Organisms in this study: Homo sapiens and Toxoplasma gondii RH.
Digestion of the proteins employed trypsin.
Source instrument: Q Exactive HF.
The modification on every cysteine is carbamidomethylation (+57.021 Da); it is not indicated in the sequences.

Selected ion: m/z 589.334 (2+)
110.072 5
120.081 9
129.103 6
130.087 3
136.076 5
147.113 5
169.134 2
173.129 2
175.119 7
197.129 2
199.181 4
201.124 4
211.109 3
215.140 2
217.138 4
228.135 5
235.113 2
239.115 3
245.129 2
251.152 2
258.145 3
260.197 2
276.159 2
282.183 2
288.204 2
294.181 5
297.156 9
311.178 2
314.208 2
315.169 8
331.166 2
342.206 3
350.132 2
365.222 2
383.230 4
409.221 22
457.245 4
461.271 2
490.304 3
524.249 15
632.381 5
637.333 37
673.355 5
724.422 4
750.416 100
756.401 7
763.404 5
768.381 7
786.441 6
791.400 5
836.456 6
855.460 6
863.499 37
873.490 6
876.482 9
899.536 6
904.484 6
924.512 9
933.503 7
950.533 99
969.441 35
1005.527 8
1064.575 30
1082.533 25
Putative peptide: LNSILLDFSR
Conf.: secure
Monoisotopic mass: 1176.6503 Da
Share of listed intensity explained: 62%
Cleavages seen: 8 of 9
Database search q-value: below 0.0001
From protein: Adenylosuccinate lyase (BN1205_049720, A0A125YJ65)
Protein positions: 291-300
Organism: Toxoplasma gondii
Precursor neutral mass: 1176.653 Da
Annotated peaks: 750.416 y6 | 950.533 y8 | 637.333 y5 | 863.499 y7 | 1064.575 y9 | 409.221 y3 | 524.249 y4 | 297.156 b3-H2O | 120.081 F immonium | 315.169 b3 | 933.503 y8-NH3 | 175.119 y1 | 228.135 b2 | 201.124 internal-SI | 342.206 internal-LLD | 211.109 b2-NH3 | 314.208 internal-SIL | 173.129 internal-SI-CO